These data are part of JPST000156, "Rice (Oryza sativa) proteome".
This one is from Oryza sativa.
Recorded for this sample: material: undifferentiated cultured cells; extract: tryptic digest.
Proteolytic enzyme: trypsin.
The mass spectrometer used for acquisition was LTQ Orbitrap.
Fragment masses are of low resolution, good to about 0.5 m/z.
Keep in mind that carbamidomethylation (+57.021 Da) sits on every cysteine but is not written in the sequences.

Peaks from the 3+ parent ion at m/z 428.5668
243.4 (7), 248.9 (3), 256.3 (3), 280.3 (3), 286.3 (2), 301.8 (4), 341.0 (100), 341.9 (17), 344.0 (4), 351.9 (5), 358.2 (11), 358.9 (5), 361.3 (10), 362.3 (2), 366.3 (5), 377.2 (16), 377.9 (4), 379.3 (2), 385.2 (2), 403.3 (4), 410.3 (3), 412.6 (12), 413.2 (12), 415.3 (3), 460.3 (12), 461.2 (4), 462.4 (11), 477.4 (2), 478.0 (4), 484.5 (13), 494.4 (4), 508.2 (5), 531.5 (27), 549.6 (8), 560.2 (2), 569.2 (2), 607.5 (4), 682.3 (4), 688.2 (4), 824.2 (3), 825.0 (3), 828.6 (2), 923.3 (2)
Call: DARPELAAVWR (99%)
Mass error: +0.3 ppm
Explained intensity: 35%
Peak identities: {"y5^2": 301.8, "y6^2": 358.2, "y2": 361.3, "y2+i": 362.3, "b7^2": 377.2, "b8^2": 412.6, "y3": 460.3, "y3+i": 461.2, "b9^2 or y8-18^2": 462.4, "y4": 531.5, "y9^2": 549.6, "b5": 569.2, "b6": 682.3}